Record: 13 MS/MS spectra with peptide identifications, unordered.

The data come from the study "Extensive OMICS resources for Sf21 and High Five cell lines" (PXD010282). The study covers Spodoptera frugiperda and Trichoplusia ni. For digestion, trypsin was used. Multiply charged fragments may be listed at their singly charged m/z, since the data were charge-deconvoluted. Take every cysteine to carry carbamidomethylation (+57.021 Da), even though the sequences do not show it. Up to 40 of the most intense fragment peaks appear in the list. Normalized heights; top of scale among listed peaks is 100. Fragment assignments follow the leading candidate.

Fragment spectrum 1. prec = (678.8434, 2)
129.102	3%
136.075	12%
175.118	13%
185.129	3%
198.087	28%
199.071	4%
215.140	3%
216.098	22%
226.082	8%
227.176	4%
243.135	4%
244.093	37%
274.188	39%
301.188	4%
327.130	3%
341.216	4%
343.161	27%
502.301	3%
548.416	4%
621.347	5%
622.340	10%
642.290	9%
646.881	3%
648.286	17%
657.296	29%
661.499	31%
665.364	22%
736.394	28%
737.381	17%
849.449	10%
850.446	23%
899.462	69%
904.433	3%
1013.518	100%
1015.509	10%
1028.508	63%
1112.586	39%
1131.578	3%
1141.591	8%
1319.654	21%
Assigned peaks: 175.118 [y1 +R]; 274.188 [y2 +V]; 502.301 [y4 +ID]; 665.364 [y5 +Y]; 736.394 [y6 +A]; 899.462 [y7 +Y]; 1028.508 [y8 +E]; 1141.591 [y9 +L]; 216.098 [b3 +GSA]; 198.087 [b3-H2O]; 185.129 [int AL]; 215.140 [int LE-CO]; 243.135 [int LE]; 136.075 [immonium Y]
Ranking:
- GSALEYAYIDVR	99%
Chemical formula: C61H93N15O20
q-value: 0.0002
Order not shown by the fragments: G1-A3, I9-D10

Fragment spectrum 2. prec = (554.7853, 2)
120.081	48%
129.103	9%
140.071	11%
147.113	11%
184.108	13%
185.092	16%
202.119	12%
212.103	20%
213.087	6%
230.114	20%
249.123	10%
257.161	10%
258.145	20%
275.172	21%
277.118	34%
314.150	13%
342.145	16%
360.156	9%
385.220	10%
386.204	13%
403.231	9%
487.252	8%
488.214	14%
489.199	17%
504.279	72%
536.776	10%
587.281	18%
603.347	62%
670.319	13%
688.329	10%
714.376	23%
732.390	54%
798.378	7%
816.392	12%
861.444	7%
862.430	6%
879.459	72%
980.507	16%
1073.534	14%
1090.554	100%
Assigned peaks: 147.113 [y1 +K]; 275.172 [y2 +Q]; 403.231 [y3 +Q]; 504.279 [y4 +T]; 603.347 [y5 +V]; 732.390 [y6 +E]; 879.459 [y7 +F]; 980.507 [y8 +T]; 230.114 [b2 +QT]; 129.103 [y1-H2O]; 257.161 [y2-H2O]; 258.145 [y2-NH3]; 385.220 [y3-H2O]; 386.204 [y3-NH3]; 487.252 [y4-NH3]; 714.376 [y6-H2O]; 861.444 [y7-H2O]; 862.430 [y7-NH3]; 212.103 [b2-H2O]; 213.087 [b2-NH3]; 360.156 [b3-NH3]; 488.214 [b4-H2O]; 489.199 [b4-NH3]; 587.281 [b5-H2O]; 688.329 [b6-H2O]; 816.392 [b7-H2O]; 202.119 [a2]; 249.123 [int TF]; 277.118 [int FE]; 120.081 [immonium F]
Ranking:
- QTFEVTQQK	99%
Chemical formula: C48H77N13O17
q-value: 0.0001
Order not shown by the fragments: none

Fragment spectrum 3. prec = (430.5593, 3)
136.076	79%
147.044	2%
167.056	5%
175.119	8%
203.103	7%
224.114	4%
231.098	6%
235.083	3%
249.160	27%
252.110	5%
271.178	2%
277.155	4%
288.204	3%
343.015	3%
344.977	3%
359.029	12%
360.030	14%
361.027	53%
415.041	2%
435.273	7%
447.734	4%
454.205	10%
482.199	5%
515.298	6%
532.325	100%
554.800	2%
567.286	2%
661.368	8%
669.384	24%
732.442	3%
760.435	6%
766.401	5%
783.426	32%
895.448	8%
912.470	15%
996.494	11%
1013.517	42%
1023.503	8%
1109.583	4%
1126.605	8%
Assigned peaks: 175.119 [y1 +R]; 288.204 [y2 +L]; 435.273 [y3 +F]; 532.325 [y4 +P]; 669.384 [y5 +H]; 783.426 [y6 +N]; 912.470 [y7 +E]; 1013.517 [y8 +T]; 1126.605 [y9 +L]; 277.155 [b2 +YL]; 271.178 [y2-NH3]; 515.298 [y4-NH3]; 766.401 [y6-NH3]; 895.448 [y7-NH3]; 447.734 [y7-H2O 2+]; 996.494 [y8-NH3]; 1109.583 [y9-NH3]; 554.800 [y9-H2O 2+]; 249.160 [a2]; 203.103 [int TE-CO]; 224.114 [int NH-CO]; 231.098 [int TE]; 252.110 [int NH]; 482.199 [int TENH]; 136.076 [immonium Y]
Ranking:
- YLTENHPFLR	99%
Chemical formula: C60H88N16O16
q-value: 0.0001
Order not shown by the fragments: none

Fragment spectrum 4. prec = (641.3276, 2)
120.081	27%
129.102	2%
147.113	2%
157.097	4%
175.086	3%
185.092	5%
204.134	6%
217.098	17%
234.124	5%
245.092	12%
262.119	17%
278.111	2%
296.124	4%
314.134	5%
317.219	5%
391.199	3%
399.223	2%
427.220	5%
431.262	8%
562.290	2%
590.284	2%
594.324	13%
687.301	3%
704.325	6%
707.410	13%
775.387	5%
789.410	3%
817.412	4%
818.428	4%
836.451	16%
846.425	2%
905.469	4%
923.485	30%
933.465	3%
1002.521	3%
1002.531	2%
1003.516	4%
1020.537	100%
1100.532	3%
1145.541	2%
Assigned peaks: 147.113 [y1 +K]; 204.134 [y2 +G]; 317.219 [y3 +L]; 431.262 [y4 +N]; 594.324 [y5 +Y]; 707.410 [y6 +L]; 836.451 [y7 +E]; 923.485 [y8 +S]; 1020.537 [y9 +P]; 262.119 [b2 +FN]; 129.102 [y1-H2O]; 905.469 [y8-H2O]; 1002.521 [y9-H2O]; 1003.516 [y9-NH3]; 245.092 [b2-NH3]; 234.124 [a2]; 157.097 [int PS-CO]; 185.092 [int PS]; 278.111 [int YN]; 296.124 [int PSE-H2O]; 314.134 [int PSE]; 391.199 [int LYN]; 427.220 [int PSEL]; 590.284 [int PSELY]; 704.325 [int PSELYN]; 120.081 [immonium F]
Ranking:
- FNPSELYNLGK	99%
Chemical formula: C59H88N14O18
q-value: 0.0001
Order not shown by the fragments: F1-N2

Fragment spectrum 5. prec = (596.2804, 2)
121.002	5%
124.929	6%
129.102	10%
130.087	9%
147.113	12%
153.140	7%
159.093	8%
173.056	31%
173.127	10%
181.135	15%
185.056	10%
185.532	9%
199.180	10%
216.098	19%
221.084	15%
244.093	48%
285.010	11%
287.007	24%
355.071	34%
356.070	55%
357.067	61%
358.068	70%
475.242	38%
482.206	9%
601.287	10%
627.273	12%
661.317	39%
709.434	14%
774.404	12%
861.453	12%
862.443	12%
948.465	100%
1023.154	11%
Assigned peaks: 475.242 [y3 +WNR]; 661.317 [y4 +W]; 774.404 [y5 +L]; 948.465 [y7 +SS]; 244.093 [b2 +NE]; 216.098 [a2]; 159.093 [immonium W]
Ranking:
- NESSLWWNR	99%
Chemical formula: C53H74N16O16
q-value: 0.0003
Order not shown by the fragments: N1-E2, W7-R9

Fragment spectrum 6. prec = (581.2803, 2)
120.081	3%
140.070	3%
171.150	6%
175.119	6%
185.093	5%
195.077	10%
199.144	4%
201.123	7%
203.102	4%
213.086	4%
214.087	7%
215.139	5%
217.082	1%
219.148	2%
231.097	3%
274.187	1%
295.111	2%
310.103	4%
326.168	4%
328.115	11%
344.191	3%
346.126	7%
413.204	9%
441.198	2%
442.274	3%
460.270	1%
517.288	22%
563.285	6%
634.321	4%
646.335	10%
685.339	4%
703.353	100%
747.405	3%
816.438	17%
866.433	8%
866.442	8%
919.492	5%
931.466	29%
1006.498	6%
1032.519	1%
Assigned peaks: 175.119 [y1 +R]; 274.187 [y2 +V]; 460.270 [y3 +W]; 517.288 [y4 +G]; 646.335 [y5 +E]; 703.353 [y6 +G]; 816.438 [y7 +I]; 931.466 [y8 +D]; 1032.519 [y9 +T]; 231.097 [b2 +ET]; 346.126 [b3 +D]; 685.339 [y6-H2O]; 213.086 [b2-H2O]; 328.115 [b3-H2O]; 441.198 [b4-H2O]; 203.102 [a2]; 217.082 [int TD]
Ranking:
- ETDIGEGWVR	99%
Chemical formula: C50H76N14O18
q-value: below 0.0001
Order not shown by the fragments: none

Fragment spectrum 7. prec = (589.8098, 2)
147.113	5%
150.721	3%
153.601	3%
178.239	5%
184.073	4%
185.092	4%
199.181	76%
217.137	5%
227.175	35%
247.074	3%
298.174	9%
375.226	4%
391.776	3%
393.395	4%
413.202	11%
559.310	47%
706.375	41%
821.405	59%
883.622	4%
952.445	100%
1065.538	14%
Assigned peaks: 147.113 [y1 +K]; 375.226 [y3 +ID]; 559.310 [y5 +PS]; 706.375 [y6 +F]; 821.405 [y7 +D]; 952.445 [y8 +M]; 1065.538 [y9 +L]; 227.175 [b2 +LL]; 199.181 [a2]; 185.092 [int PS]; 247.074 [int MD]; 298.174 [int PSI]; 413.202 [int PSID]
Ranking:
- LLMDFPSIDK	99%
Chemical formula: C54H87N11O16S
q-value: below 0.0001
Order not shown by the fragments: P6-S7, I8-D9

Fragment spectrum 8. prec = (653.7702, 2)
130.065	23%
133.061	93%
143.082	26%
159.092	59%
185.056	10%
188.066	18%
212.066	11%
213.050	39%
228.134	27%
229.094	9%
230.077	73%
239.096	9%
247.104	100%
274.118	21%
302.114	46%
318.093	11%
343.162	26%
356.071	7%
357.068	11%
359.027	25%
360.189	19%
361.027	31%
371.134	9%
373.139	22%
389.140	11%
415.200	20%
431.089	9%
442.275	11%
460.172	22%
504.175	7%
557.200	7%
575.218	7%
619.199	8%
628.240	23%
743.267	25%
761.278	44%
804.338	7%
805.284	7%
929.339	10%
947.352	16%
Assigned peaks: 133.061 [y1 +N]; 247.104 [y2 +N]; 360.189 [y3 +L]; 143.082 [b2 +AA]; 373.139 [b4 +DD]; 460.172 [b5 +S]; 761.278 [b7 +WD]; 947.352 [b8 +W]; 229.094 [y2-H2O]; 230.077 [y2-NH3]; 343.162 [y3-NH3]; 628.240 [b6-H2O]; 743.267 [b7-H2O]; 929.339 [b8-H2O]; 228.134 [int LN]; 274.118 [int SW]; 302.114 [int WD]; 318.093 [int DDS]; 415.200 [int DWL]; 504.175 [int DDSW]; 159.092 [immonium W]
Ranking:
- AADDSWDWLNN	99%
Chemical formula: C57H75N15O21
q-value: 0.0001
Order not shown by the fragments: W6-D7

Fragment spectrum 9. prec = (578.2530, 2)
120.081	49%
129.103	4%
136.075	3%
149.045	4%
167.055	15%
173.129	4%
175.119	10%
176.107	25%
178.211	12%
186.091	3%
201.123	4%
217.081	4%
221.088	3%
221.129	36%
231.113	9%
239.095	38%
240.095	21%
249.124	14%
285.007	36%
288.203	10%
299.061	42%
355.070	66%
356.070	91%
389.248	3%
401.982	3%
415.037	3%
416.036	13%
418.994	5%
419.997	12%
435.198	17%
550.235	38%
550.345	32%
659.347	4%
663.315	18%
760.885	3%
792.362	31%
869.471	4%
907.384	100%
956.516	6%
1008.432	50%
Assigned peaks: 175.119 [y1 +R]; 435.198 [y3 +ME]; 550.235 [y4 +D]; 663.315 [y5 +I]; 792.362 [y6 +E]; 907.384 [y7 +D]; 1008.432 [y8 +T]; 249.124 [b2 +FT]; 231.113 [b2-H2O]; 221.129 [a2]; 217.081 [int TD]; 120.081 [immonium F]
Ranking:
- FTDEIDMER	99%
Chemical formula: C48H74N12O19S
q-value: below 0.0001
Order not shown by the fragments: M7-E8

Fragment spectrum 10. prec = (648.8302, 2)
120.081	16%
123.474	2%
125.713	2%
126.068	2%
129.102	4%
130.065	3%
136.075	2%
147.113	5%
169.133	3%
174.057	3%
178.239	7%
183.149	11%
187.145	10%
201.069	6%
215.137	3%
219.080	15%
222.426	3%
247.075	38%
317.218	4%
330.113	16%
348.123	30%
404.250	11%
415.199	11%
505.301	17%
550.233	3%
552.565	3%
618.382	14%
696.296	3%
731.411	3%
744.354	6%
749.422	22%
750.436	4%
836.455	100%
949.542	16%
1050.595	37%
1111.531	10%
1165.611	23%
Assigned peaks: 147.113 [y1 +K]; 317.218 [y3 +GI]; 404.250 [y4 +S]; 505.301 [y5 +T]; 618.382 [y6 +L]; 749.422 [y7 +M]; 836.455 [y8 +S]; 949.542 [y9 +L]; 1050.595 [y10 +T]; 1165.611 [y11 +D]; 247.075 [b2 +MD]; 348.123 [b3 +T]; 129.102 [y1-H2O]; 731.411 [y7-H2O]; 330.113 [b3-H2O]; 219.080 [a2]; 187.145 [int TL-CO]; 215.137 [int TL]
Ranking:
- MDTLSMLTSGIK	99%
Chemical formula: C54H97N13O19S2
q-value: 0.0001
Order not shown by the fragments: G10-I11

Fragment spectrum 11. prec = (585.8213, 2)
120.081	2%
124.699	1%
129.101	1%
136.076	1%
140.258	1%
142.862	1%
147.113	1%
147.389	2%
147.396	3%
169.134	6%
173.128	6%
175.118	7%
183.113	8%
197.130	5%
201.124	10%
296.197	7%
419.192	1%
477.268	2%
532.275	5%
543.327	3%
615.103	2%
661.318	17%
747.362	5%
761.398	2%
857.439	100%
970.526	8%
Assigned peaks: 175.118 [y1 +R]; 419.192 [y3 +ED]; 532.275 [y4 +L]; 661.318 [y5 +E]; 857.439 [y7 +PV]; 970.526 [y8 +I]; 201.124 [b2 +VT]; 183.113 [b2-H2O]; 296.197 [b3-H2O]; 173.128 [a2]; 169.134 [int PV-CO]; 197.130 [int PV]
Ranking:
- VTIPVELEDR	99%
Chemical formula: C51H87N13O18
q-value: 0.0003
Order not shown by the fragments: V1-T2, P4-V5, E8-D9

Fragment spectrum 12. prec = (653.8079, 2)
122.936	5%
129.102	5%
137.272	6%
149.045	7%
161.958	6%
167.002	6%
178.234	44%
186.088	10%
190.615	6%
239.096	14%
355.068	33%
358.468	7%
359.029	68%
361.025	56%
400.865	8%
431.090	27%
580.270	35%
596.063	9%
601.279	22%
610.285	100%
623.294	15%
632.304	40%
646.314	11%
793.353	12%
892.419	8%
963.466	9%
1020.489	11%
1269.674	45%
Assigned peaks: 646.314 [y5]; 793.353 [y6 +M[+15.9949]]; 892.419 [y7 +V]; 963.466 [y8 +A]; 1020.489 [y9 +G]; 186.088 [b2 +AN]
Ranking:
- ANTGAVM[+15.9949]DQLDR	90%
Chemical formula: C51H87N17O21S
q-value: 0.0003
Order not shown by the fragments: A1-N2, D8-R12

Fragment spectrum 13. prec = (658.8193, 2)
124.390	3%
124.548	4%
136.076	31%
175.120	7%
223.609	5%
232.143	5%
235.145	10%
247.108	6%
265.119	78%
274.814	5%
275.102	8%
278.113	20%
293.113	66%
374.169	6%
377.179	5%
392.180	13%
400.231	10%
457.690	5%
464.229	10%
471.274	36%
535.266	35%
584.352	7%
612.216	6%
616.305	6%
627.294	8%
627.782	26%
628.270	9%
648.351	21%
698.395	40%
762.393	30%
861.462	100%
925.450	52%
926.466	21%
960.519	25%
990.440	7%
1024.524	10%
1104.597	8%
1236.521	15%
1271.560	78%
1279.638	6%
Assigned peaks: 175.120 [y1 +R]; 464.229 [y4 +AAM[+15.9949]]; 535.266 [y5 +A]; 648.351 [y6 +L]; 762.393 [y7 +N]; 925.450 [y8 +Y]; 1024.524 [y9 +V]; 293.113 [b2 +EY]; 392.180 [b3 +V]; 400.231 [y4-CH4SO]; 584.352 [y6-CH4SO]; 698.395 [y7-CH4SO]; 861.462 [y8-CH4SO]; 275.102 [b2-H2O]; 374.169 [b3-H2O]; 265.119 [a2]; 278.113 [int YN]; 136.076 [immonium Y]
Ranking:
- EYVYNLAAAM[+15.9949]R	99%
Chemical formula: C58H89N15O18S
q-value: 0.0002
Order not shown by the fragments: E1-Y2, A8-M10